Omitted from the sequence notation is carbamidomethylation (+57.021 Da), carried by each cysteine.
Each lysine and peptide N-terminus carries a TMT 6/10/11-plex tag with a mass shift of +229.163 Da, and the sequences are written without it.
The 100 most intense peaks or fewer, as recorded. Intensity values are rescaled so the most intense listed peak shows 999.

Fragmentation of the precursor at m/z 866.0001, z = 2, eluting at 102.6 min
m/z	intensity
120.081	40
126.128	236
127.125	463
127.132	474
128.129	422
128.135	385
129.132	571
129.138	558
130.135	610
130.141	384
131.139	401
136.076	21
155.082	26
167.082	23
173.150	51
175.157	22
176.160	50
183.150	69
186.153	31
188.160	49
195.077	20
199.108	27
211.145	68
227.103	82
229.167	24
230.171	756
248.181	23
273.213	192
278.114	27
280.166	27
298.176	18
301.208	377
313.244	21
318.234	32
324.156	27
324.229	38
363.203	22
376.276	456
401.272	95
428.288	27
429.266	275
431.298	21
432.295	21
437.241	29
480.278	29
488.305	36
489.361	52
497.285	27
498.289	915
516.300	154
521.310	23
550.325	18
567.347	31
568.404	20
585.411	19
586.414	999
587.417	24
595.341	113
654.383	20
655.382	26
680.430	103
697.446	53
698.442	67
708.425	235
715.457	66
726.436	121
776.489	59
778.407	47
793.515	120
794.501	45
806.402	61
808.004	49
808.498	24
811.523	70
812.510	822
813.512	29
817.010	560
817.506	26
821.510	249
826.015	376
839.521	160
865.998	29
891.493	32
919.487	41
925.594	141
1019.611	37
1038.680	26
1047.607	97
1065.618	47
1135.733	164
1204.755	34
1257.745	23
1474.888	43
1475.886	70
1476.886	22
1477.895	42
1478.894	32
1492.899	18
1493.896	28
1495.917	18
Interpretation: AQS(+79.97)PLLPEPLK, probability 99%
Mods: phosphorylation on S3
Monoisotopic mass: 1729.9785 Da
Mass error: +4.1 ppm
Matched intensity: 83%
Bonds covered: 10 of 10
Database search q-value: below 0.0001
Neutral mass: 1729.986 Da
Order not fixed by the main ion series: none
Annotation: 586.414 y3, 498.289 b3-H3PO4, 812.510 y5, 230.171 whole tag, 130.135 reporter, 129.132 reporter, 817.010 precursor-H3PO4++, 129.138 reporter, 127.132 reporter, 127.125 reporter, 376.276 y1, 128.129 reporter, 131.139 reporter, 128.135 reporter, 130.141 reporter, 301.208 b1, 429.266 b2, 821.510 b6-H3PO4, 126.128 reporter, 708.425 b5-H3PO4, 273.213 a1, 1135.733 y8, 925.594 y6, 595.341 b4-H3PO4, 1047.607 b8-H3PO4, 401.272 a2, 227.103 int. PE, 183.150 int. PL-CO, 211.145 int. PL, 715.457 y4, 806.402 b5, 697.446 y4-H2O, 489.361 y2, 778.407 a5, 794.501 y5-H2O, 919.487 b6, 324.229 int. PLL, 1204.755 y9-H3PO4, 891.493 a6, 865.998 precursor++, 437.241 int. LPEP, 813.512 y5 iso1, 199.108 int. PE-CO, 324.156 int. PEP, 1038.680 y7, 817.506 precursor-H3PO4++ iso1, 587.417 y3 iso1, 1257.745 b10-H3PO4, 568.404 y3-H2O, 550.325 int. PLLPE

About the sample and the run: Sample organism: Mus musculus. Sample conditions: method: TMT labelled, phosphopeptide enrichment, LC-MS/MS. The digest was prepared with trypsin. The fragments were produced by HCD.